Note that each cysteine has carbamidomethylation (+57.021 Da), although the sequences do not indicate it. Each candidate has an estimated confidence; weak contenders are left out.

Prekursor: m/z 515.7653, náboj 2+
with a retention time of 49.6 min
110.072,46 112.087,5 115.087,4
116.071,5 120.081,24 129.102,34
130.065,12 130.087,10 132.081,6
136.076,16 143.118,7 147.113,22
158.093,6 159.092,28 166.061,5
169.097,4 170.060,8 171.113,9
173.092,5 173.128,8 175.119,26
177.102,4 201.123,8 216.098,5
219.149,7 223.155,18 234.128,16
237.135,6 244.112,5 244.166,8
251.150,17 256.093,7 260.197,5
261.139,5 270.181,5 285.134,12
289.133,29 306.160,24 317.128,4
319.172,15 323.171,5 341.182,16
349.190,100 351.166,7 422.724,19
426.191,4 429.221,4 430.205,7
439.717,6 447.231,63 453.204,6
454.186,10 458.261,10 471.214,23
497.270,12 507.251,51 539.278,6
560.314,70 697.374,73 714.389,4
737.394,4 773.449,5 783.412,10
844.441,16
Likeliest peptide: WFHIQGSR
Est. probability: 0.99
PTMs: none | Formula: C48H67N15O11 | Theoretical neutral mass: 1029.5144 Da | Backbone bonds with an ion: 6 of 7 | Species: Phaffia rhodozyma
Assigned peaks: 110.072 imm. H, 112.087 imm. R-NH3, 120.081 imm. F, 158.093 y1-NH3, 159.092 imm. W, 175.119 y1, 223.155 int. HI-CO, 251.150 int. HI, 285.134 int. FH, 306.160 a2, 319.172 y3, 349.190 y6++, 422.724 y7++, 429.221 y4-H2O, 430.205 y4-NH3, 447.231 y4, 453.204 b3-H2O, 471.214 b3, 507.251 p-NH3++, 560.314 y5, 697.374 y6, 844.441 y7

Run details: The analysed material came from Phaffia rhodozyma. The sample: strain: CBS 6938; genotype: wild type; material: cells; time: 12 h culture; extract: K-ε-GG ubiquitin remnant peptide enrichment. Peptides were produced with trypsin as the protease. MS/MS on Q Exactive HF-X, fragmentation by HCD.